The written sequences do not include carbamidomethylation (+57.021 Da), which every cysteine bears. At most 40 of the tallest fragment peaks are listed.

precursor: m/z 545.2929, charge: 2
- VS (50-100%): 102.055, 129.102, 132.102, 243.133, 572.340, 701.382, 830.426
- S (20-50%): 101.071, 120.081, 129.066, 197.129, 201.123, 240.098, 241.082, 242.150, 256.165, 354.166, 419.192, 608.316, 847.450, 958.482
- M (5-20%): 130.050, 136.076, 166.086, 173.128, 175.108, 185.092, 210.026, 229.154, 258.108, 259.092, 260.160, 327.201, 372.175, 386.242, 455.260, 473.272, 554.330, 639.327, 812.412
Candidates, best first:
1. KGSLSVEEQL	very high, 99%
Modifications: none
Molecular formula: C46H80N12O18
Precursor error: -0.1 ppm
Intensity explained: 67%
Cleavages seen: 6 of 9
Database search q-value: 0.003
Protein: Lambda-crystallin homolog (CRYL1, Q9Y2S2)
Observed mass: 1088.571 Da
Peak identities:
ion	m/z
imm Q	101.071
imm E	102.055
y1+	132.102
int SL-CO	173.128
int SL	201.123
int EQ-H2O	240.098
int EE-H2O	241.082
y2-H2O+	242.150
y2-NH3+	243.133
int EQ	258.108
int EE	259.092
y2+	260.160
y3-NH3+	372.175
b4+	386.242
b5-H2O+	455.260
b5+	473.272
b6-H2O+	554.330
b6+	572.340
b7+	701.382
b8-H2O+	812.412
b8+	830.426
b9+	958.482

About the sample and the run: The sample is from Homo sapiens. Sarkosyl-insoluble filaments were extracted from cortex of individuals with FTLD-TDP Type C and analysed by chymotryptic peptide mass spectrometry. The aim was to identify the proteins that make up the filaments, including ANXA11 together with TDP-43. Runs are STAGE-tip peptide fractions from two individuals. Experimental condition: material: prefrontal cortex, sarkosyl-insoluble filament extract; clinical group: FTLD-TDP type C; extract: sarkosyl-insoluble, chymotrypsin digest; fraction: 1. Protein digestion was performed with chymotrypsin. Spectra were acquired by HCD fragmentation; the instrument was Q Exactive Plus.